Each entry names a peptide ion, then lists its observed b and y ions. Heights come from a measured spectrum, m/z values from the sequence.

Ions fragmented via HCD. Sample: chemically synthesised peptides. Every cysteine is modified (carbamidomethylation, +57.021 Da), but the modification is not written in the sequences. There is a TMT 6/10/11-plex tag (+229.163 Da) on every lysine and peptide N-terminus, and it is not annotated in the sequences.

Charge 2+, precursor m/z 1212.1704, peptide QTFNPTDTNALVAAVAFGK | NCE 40
358.229 629 b1
376.276 450 y1
433.297 480 y2
459.276 440 b2
580.366 360 y3
606.345 310 b3
651.403 420 y4
720.388 999 b4
750.471 210 y5
817.441 70 b5
821.508 240 y6
892.545 370 y7
918.488 90 b6
991.614 180 y8
1033.515 380 b7
1104.698 80 y9
1134.563 100 b8
1175.735 50 y10
1248.606 160 b9
1289.778 40 y11
1319.643 180 b10
1390.826 60 y12
1432.727 130 b11
1531.795 100 b12
1602.833 50 b13
1673.870 50 b14
1703.953 50 y15

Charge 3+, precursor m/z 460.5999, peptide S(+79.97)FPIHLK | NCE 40
313.713 460 y3++
376.276 599 y1
397.169 130 b1
418.781 40 y5++
489.360 999 y2
544.237 110 b2
626.419 270 y3
641.290 20 b3
739.503 40 y4
754.374 130 b4

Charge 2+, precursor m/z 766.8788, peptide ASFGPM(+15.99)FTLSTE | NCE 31
148.060 333 y1
249.108 610 y2
301.207 56 b1
336.140 222 y3
388.239 148 b2
449.224 74 y4
535.308 333 b3
550.272 37 y5
592.329 796 b4
689.382 56 b5
836.417 999 b6
983.486 296 b7
1084.533 444 b8
1197.618 352 b9
1284.650 93 b10

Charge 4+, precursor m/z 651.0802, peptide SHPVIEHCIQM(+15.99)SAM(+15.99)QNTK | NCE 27
325.695 125 b4++
360.216 125 y4++
376.276 624 y1
433.734 562 y5++
446.758 125 b6++
454.261 187 b2
477.323 749 y2
526.597 437 b11+++
555.608 375 b12+++
579.287 187 b13+++
591.366 874 y3
595.303 187 b8++
628.299 562 b14+++
670.985 125 b15+++
708.999 125 b16+++
715.874 500 b10++
719.425 562 y4
742.682 125 b17+++
789.392 437 b11++
832.908 375 b12++
866.460 312 y5
868.427 999 b13++
941.944 437 b14++
1005.974 125 b15++

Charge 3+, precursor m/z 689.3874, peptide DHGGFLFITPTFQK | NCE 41
241.632 50 b2++
270.142 120 b3++
298.653 549 b4++
326.205 10 y3++
345.197 150 b1
372.187 999 b5++
376.276 420 y1
425.255 60 y5++
428.729 330 b6++
482.256 130 b2
502.264 40 b7++
504.334 370 y2
539.278 90 b3
596.299 370 b4
651.403 350 y3
743.367 679 b5
752.450 210 y4
849.503 450 y5
856.451 360 b6
950.551 80 y6
1003.520 150 b7
1063.635 20 y7
1116.604 20 b8

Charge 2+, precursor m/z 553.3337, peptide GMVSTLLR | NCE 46
175.119 999 y1
287.192 230 b1
288.203 100 y2
401.287 50 y3
418.232 549 b2
502.335 40 y4
517.301 420 b3
589.367 70 y5
604.333 559 b4
705.380 470 b5
818.464 80 b6
819.476 50 y7

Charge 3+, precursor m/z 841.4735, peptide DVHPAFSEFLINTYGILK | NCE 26
345.197 36 b1
375.211 71 b5++
376.276 285 y1
448.745 71 b6++
489.360 464 y2
556.782 285 b8++
581.324 178 b3
602.444 143 y3
630.317 856 b9++
659.465 606 y4
686.859 999 b10++
743.401 428 b11++
800.422 250 b12++
822.529 392 y5
850.946 285 b13++
923.576 107 y6
932.478 36 b14++
960.988 250 b15++
1017.530 107 b16++
1037.619 428 y7
1074.072 71 b17++
1150.703 178 y8
1372.710 71 b10
1485.794 36 b11